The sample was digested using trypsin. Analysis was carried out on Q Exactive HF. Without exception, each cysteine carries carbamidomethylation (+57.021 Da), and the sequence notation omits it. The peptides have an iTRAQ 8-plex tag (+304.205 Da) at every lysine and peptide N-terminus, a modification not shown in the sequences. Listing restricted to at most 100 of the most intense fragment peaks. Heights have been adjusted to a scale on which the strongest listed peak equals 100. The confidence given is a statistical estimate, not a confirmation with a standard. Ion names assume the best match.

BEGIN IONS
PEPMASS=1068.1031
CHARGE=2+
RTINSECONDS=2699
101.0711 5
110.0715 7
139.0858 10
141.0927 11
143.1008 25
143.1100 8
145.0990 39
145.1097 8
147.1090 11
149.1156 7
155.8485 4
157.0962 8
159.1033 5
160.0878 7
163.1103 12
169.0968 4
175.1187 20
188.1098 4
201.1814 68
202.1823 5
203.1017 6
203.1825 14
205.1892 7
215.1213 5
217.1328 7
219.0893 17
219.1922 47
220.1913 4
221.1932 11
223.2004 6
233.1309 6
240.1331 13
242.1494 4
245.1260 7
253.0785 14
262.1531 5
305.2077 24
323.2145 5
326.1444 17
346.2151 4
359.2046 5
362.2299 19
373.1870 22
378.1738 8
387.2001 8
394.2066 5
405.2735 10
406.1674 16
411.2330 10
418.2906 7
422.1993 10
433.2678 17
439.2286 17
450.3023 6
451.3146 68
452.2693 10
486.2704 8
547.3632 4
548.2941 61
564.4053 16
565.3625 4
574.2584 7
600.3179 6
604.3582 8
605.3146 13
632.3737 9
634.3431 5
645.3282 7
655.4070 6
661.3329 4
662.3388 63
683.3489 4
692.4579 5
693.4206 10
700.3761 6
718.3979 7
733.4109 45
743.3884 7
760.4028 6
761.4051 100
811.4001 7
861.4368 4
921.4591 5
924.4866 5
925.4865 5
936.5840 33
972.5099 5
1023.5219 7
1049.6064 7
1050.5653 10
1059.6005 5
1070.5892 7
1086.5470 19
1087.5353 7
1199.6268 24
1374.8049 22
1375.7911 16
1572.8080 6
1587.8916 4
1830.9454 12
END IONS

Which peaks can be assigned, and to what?
- y1, 451.31
- y2, 564.41
- y3, 692.46
- y5, 936.58
- y10, 1374.80
- y13, 1587.89
- b1, 362.23
- b2, 433.27
- b3, 548.29
- b4, 605.31
- b5, 662.34
- b6, 761.41
- b9, 972.51
- b10, 1086.55
- b11, 1199.63
- b6-H2O, 743.39
- a2, 405.27
- a5, 634.34
- a6, 733.41
- prec-NH3(2+), 1059.60
- internal PGGN, 326.14
- internal PFQ, 373.19
- internal PGGNL, 439.23
- internal LPFQ, 486.27
- imm(Q), 101.07

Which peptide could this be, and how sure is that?
GADGGVPGGNLPFQIK (0.99)